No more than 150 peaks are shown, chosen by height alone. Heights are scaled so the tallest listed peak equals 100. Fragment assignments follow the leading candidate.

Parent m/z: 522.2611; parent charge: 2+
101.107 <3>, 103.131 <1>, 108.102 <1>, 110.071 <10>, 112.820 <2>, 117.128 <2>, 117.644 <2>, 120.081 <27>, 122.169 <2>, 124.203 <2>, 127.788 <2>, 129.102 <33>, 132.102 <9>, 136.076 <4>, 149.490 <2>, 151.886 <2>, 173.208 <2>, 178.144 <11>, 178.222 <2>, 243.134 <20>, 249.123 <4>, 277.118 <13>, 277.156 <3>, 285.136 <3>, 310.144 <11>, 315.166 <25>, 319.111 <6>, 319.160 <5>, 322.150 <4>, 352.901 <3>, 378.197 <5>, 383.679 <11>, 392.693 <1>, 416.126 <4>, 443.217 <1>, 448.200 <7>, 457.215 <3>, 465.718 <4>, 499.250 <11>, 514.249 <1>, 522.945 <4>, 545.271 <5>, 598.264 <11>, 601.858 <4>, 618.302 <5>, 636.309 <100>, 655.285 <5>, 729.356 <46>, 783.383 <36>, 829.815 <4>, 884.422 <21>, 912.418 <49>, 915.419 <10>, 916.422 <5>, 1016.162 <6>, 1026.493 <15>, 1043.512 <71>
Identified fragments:
- a1, 101.107
- imm(H), 110.071
- imm(F), 120.081
- y1, 132.102
- y2-H2O, 243.134
- int. FE-CO, 249.123
- int. FE, 277.118
- int. HF, 285.136
- b6-NH3^2, 310.144
- b3, 315.166
- int. PSH, 322.150
- b7-NH3^2, 383.679
- b8-NH3^2, 448.200
- b5, 499.250
- y4, 545.271
- int. PSHFE, 598.264
- b6-H2O, 618.302
- b6, 636.309
- y6, 729.356
- b7, 783.383
- a8, 884.422
- b8, 912.418
- y8, 915.419
- y8 M+1, 916.422
- prec, 1043.512
Candidate peptides:
#1 KADPSHFEL (99%)
Modifications: none | Molecular formula: C47H70N12O15 | Mass error: -0.7 ppm | Intensity explained: 79% | Bond coverage: 6 of 8 | From protein: Ribosomal protein S6 kinase alpha-1 (RPS6KA1, Q15418) | Location: 56-64 | Observed mass: 1042.508 Da

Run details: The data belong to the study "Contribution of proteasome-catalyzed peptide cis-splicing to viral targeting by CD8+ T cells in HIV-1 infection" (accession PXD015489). Sample organism: Homo sapiens. These are peptides measured without any protease digest. Instrument: Orbitrap Fusion Lumos.